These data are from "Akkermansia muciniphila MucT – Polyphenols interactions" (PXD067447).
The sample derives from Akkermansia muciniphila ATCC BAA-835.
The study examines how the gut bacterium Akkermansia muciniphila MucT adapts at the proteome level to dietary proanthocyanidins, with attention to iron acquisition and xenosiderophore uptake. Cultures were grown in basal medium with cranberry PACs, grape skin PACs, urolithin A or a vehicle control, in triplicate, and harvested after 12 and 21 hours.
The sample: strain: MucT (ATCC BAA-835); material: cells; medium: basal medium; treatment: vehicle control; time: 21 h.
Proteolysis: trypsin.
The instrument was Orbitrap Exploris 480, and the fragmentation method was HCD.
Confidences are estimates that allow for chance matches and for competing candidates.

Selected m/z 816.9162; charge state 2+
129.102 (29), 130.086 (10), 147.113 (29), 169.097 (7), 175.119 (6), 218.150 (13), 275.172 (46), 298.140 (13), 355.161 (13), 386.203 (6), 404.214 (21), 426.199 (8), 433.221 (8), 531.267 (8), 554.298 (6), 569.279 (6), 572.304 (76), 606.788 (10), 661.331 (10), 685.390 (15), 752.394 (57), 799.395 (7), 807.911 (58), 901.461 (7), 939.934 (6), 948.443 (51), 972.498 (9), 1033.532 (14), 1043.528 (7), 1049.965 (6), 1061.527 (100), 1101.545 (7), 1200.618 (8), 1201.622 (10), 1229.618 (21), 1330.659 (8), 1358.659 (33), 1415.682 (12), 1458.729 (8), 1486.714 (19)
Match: EFRVEASELPAEGAK (prob. 0.99)
PTMs: none | Precursor mass error: +1.4 ppm | Bonds covered: 11 of 14 | Protein: Large ribosomal subunit protein uL3 (rplC, B2UMU0) | Protein positions: 83-97 | Organism: Akkermansia muciniphila | Observed mass: 1631.818 Da
Explained peaks:
129.102 29 y1-H2O+
130.086 10 y1-NH3+
147.113 29 y1+
169.097 7 internal-PA
175.119 6 unassigned
218.150 13 y2+
275.172 46 y3+
298.140 13 internal-PAE
355.161 13 internal-PAEG
386.203 6 y4-H2O+
404.214 21 y4+
426.199 8 internal-PAEGA
433.221 8 b3+
531.267 8 b9++
554.298 6 y6-H2O+
569.279 6 unassigned
572.304 76 y6+
606.788 10 unassigned
661.331 10 b5+
685.390 15 y7+
752.394 57 y14++
799.395 7 unassigned
807.911 58 precursor-H2O++
901.461 7 y9+
939.934 6 unassigned
948.443 51 b8+
972.498 9 y10+
1033.532 14 a9+
1043.528 7 unassigned
1049.965 6 unassigned
1061.527 100 b9+
1101.545 7 y11+
1200.618 8 y12+
1201.622 10 a11+
1229.618 21 b11+
1330.659 8 a12+
1358.659 33 b12+
1415.682 12 b13+
1458.729 8 a14+
1486.714 19 b14+